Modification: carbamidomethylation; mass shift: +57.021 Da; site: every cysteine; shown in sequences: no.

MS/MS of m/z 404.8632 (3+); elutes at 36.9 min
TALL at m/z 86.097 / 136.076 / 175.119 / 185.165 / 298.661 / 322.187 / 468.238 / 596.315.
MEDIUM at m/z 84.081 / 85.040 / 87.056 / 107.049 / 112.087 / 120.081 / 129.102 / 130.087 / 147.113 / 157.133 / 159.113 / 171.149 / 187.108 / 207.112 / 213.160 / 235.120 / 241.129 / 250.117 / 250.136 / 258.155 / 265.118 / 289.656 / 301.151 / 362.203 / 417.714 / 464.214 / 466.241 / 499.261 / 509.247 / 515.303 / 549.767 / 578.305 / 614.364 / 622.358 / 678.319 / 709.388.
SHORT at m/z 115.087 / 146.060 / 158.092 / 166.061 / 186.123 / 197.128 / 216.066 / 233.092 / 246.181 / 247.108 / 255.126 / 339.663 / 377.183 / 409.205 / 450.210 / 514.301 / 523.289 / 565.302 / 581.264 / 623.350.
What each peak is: 87.056 [a1] | 112.087 [Imm-R-NH3] | 120.081 [Imm-F] | 136.076 [Imm-Y] | 158.092 [y1-NH3] | 175.119 [y1] | 250.117 [a2] | 322.187 [y2] | 339.663 [y6(2+)] | 417.714 [y7(2+)] | 466.241 [y4] | 468.238 [y8(2+)] | 549.767 [y9(2+)] | 581.264 [y5] | 678.319 [y6]
Putative peptide: NYTRPDGSFR
Match confidence: 0.99
Modified residues: none | Formula: C52H77N17O17 | Backbone bonds with an ion: 8 of 9 | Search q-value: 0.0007 | Order not shown by the fragments: G7-S8

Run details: Multi-omics study (metagenomics, metatranscriptomics, metabolomics and metaproteomics) of fecal microbiomes from people with Parkinson's disease, people with idiopathic REM sleep behaviour disorder (a prodrome of Parkinson's disease) and healthy controls. These runs are label-free metaproteomics of stool samples, aimed at functional differences of the gut microbiome between the groups. The sample: organism: human gut metagenome; material: feces. Proteolytic enzyme: trypsin. The spectra were recorded on Q Exactive HF.